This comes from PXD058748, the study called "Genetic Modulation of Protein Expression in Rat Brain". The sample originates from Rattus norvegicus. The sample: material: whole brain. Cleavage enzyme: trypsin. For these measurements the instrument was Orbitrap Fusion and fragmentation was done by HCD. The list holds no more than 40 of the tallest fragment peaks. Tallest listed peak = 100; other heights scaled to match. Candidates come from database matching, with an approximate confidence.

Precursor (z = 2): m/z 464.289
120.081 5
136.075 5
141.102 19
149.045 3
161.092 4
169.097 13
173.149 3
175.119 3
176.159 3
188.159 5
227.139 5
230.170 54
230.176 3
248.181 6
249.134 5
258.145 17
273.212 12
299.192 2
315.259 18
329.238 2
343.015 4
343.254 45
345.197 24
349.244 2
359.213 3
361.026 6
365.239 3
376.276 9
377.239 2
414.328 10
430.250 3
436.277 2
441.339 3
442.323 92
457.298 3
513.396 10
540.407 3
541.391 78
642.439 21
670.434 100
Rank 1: (tmt)-IVVEPAA
Estimated confidence: 0.90
Elemental formula: C40[13C]4H75N8[15N]O12
Calculated mass: 926.5640 Da
Explained intensity: 79%
Bond coverage: 5 of 6
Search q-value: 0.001
Protein's organism: Rattus norvegicus
Peak assignments:
120.081 5 ?
136.075 5 ?
141.102 19 PA-CO internal
149.045 3 ?
161.092 4 y2
169.097 13 PA internal
173.149 3 ?
175.119 3 ?
176.159 3 ?
188.159 5 ?
227.139 5 ?
230.170 54 intact tag
230.176 3 ?
248.181 6 ?
249.134 5 ?
258.145 17 y3
273.212 12 ?
299.192 2 ?
315.259 18 a1
329.238 2 ?
343.015 4 ?
343.254 45 b1
345.197 24 ?
349.244 2 ?
359.213 3 ?
361.026 6 ?
365.239 3 ?
376.276 9 ?
377.239 2 ?
414.328 10 a2
430.250 3 ?
436.277 2 ?
441.339 3 ?
442.323 92 b2
457.298 3 ?
513.396 10 a3
540.407 3 ?
541.391 78 b3
642.439 21 a4
670.434 100 b4